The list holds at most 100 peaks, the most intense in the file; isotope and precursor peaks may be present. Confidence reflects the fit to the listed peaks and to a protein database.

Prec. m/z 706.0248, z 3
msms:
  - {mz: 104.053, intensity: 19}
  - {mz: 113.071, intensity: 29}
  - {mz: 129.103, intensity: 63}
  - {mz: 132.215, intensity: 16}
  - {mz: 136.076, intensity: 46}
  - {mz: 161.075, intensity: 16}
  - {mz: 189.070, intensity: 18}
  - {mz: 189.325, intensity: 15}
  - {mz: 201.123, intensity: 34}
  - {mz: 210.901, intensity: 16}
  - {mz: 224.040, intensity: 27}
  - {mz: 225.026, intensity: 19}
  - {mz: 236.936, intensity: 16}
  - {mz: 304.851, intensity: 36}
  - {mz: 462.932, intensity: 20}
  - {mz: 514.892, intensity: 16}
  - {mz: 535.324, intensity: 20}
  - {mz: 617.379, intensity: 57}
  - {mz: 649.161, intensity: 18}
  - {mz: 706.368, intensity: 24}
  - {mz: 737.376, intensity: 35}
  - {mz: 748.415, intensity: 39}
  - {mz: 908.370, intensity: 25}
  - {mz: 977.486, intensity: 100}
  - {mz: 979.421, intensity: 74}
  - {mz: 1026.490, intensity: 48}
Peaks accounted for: imm. M = 104.053 | y1-18 = 129.103 | imm. Y = 136.076 | int. GM-28 = 161.075 | int. GM = 189.070 | y4 = 535.324 | b5 = 617.379 | y6 = 737.376 | b6 = 748.415 | b8 = 977.486 | y9 = 1026.490
Proposed peptide: RILYAMNDLGMTSDKPYK [90%]
Mods: none
Formula: C93H150N24O28S2
Intensity explained: 55%
Neutral mass: 2115.053 Da

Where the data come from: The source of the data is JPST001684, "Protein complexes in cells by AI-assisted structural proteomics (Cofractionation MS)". Source organism: Bacillus subtilis subsp. subtilis str. 168. The sample was digested using trypsin. Spectra from Q Exactive.